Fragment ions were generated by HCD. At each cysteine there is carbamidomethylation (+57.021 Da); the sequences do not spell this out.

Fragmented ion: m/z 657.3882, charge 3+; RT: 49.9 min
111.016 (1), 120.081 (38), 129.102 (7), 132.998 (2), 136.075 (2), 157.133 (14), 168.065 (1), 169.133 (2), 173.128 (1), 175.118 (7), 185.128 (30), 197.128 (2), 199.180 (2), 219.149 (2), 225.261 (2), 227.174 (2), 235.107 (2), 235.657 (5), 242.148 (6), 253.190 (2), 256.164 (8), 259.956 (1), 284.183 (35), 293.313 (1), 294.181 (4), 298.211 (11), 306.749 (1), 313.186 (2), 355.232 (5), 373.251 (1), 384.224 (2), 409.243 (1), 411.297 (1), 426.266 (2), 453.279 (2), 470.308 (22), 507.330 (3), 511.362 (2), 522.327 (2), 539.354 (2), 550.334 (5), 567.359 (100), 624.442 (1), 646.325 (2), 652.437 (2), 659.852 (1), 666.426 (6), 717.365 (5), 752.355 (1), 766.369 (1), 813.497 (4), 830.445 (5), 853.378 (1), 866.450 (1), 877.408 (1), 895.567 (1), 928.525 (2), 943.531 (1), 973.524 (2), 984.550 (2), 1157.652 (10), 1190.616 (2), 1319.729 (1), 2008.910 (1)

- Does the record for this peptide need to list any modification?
  No.

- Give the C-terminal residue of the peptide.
  Arginine, written R.

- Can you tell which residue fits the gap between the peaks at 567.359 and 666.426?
  The gap amounts to 99.067; the matching residue is valine (V) at residue mass 99.068.

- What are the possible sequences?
  LALLQLKDFDFVPPVVR (high, 99%)

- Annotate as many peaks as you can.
  - F immonium, 120.081
- a2, 157.133
- internal VP-CO, 169.133
- y1, 175.118
- b2, 185.128
- internal VP, 197.128
- internal LL-CO, 199.180
- internal LL, 227.174
- y4^2, 235.657
- internal LQ, 242.148
- y5^2, 284.183
- internal VPP, 294.181
- b3, 298.211
- internal LLQ, 355.232
- y3, 373.251
- b4, 411.297
- internal ALLQ, 426.266
- y4-NH3, 453.279
- y4, 470.308
- a5, 511.362
- b5-NH3, 522.327
- b5, 539.354
- y5-NH3, 550.334
- y5, 567.359
- a6, 624.442
- b6, 652.437
- y6, 666.426
- y7, 813.497
- y8, 928.525
- b10, 1157.652
- y10, 1190.616

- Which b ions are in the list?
  b2, b3, b4, b5, b6 and b10.

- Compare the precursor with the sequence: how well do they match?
  We calculate m/z 657.3873, so the error is +1.4 ppm.

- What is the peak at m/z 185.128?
  That peak, m/z 185.128, is b2: the first 2 residues (LA), charge 1+.

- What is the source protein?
  Complement C3 (C3, P01024), residues 1238 to 1254.